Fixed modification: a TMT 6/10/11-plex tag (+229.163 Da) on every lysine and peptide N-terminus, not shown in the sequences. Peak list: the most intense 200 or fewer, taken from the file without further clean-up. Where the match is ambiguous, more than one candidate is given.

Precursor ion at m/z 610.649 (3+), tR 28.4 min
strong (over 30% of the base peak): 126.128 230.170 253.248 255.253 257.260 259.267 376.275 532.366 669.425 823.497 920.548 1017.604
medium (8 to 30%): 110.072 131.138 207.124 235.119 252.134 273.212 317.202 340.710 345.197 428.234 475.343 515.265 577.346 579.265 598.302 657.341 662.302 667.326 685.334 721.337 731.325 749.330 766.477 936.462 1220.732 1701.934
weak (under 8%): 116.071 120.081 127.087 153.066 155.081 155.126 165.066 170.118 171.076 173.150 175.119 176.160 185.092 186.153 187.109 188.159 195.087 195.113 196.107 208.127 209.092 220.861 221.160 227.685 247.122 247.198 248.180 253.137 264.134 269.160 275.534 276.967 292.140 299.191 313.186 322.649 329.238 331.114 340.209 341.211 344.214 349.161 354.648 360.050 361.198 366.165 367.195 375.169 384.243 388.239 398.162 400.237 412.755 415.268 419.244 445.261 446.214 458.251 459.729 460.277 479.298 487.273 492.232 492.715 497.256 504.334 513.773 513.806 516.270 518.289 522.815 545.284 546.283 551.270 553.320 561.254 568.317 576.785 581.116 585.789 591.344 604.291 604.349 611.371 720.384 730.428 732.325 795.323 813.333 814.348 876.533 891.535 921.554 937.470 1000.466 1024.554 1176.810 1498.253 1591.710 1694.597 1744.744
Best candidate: DM(+15.99)SM(+15.99)SPPGPHGVK (near certain)
Modified residues: oxidation on M2 and oxidation on M4
Molecular formula: C72[13C]8H130N18[15N]2O24S2
Matched intensity: 48%
Order not fixed by the main ion series: M4-S5
Matched peaks: 110.072 (Imm-H), 126.128 (tag reporter), 131.138 (tag reporter), 230.170 (cleaved tag), 252.134 (internal PPG), 253.137 (internal PPG 13C), 292.140 (internal GPH), 317.202 (a1), 345.197 (b1), 349.161 (internal GPHG), 376.275 (y1), 428.234 (b2-64), 446.214 (internal PGPHG), 475.343 (y2), 492.232 (b2), 515.265 (b3-64), 516.270 (b3-64 13C), 532.366 (y3), 545.284 (internal PGPHGV), 546.283 (internal PGPHGV 13C), 551.270 (a3), 561.254 (b3-18), 579.265 (b3), 662.302 (b4-64), 669.425 (y4), 749.330 (b5-64), 766.477 (y5), 795.323 (b5-18), 813.333 (b5), 823.497 (y6), 920.548 (y7), 921.554 (y7 13C), 1000.466 (b8-64), 1017.604 (y8)

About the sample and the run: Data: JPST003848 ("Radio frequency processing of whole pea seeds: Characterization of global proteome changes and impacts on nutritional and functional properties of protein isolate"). Source species: Lathyrus oleraceus subsp. oleraceus. Sample conditions: material: seed protein isolate. The proteins were cleaved with trypsin. Acquisition instrument: Q Exactive.